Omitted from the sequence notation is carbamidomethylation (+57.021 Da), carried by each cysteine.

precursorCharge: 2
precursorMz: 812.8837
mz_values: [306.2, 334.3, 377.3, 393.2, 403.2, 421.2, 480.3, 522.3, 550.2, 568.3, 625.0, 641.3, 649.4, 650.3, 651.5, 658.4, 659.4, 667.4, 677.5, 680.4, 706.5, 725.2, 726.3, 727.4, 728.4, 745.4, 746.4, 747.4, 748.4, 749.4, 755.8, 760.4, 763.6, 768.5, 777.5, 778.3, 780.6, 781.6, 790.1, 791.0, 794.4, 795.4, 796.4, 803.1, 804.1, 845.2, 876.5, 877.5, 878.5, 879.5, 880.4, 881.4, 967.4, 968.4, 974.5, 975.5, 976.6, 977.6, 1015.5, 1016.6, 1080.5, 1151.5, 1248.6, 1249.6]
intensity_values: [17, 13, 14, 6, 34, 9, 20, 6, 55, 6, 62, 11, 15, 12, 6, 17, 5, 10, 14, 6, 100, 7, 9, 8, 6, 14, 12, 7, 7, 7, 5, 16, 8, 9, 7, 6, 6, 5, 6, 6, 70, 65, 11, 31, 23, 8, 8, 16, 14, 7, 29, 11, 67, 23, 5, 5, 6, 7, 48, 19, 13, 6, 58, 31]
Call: VNYPAISGNEEFER - almost certain
Theoretical neutral mass: 1623.7529 Da | Backbone bonds with an ion: 7 of 13 | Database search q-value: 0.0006 | Source protein: Microsomal glutathione S-transferase 2 (CGI_10007180, K1PPS9) | Protein positions: 38-51 | Taxon: Magallana gigas | Neutral mass: 1623.753 Da
Fragment annotation: {"y7+": 880.4, "y8+": 967.4, "y9+": 1080.5, "y10+": 1151.5, "y11+": 1248.6, "y11++": 625.0, "y12++": 706.5, "y13++": 763.6, "b3+": 377.3, "b6+": 658.4, "b7+": 745.4, "b6-NH3+": 641.3, "b6+ M+1": 659.4, "y7+ M+1": 881.4, "y8+ M+1": 968.4, "y11+ M+1": 1249.6}

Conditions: Sampled organism(s): Magallana gigas. Experimental condition: material: gill mitochondria; extract: phosphoprotein-enriched mitochondrial proteins. Proteins were digested with trypsin. Low-resolution MS/MS; allow 0.5 m/z on fragment masses.